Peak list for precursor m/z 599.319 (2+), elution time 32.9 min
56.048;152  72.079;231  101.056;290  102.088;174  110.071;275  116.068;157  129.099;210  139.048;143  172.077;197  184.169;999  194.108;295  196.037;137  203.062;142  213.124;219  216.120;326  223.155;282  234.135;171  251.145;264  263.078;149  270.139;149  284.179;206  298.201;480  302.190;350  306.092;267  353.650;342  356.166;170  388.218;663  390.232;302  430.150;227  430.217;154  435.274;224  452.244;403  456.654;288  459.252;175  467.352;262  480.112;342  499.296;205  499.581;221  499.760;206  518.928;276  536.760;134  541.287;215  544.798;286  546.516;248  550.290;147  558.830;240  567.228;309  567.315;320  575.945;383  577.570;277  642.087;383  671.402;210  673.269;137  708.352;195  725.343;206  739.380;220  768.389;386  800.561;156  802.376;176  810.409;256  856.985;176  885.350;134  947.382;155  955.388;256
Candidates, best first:
- HLEM[+15.9949]IVAPGSK, 0.90
Molecular formula: C52H88N14O16S | Explained intensity: 19% | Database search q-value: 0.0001 | Protein match: Aconitate hydratase (citB, I3R681) | Order taken from the database: H1-L2, E3-M4, I5-V6, P8-K11
Peak annotations: imm V = 72.079, imm H = 110.071, a2+ = 223.155, b2+ = 251.145, y4+ = 388.218, y5+ = 459.252, y6-NH3+ = 541.287, precursor-CH4SO++ = 567.315, y7+ = 671.402, b6+ = 739.380, b7+ = 810.409

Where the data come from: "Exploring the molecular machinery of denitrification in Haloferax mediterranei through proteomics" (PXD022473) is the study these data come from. Sample source (organism): Haloferax mediterranei ATCC 33500. Digestion was done with trypsin. Fragmentation method: CID.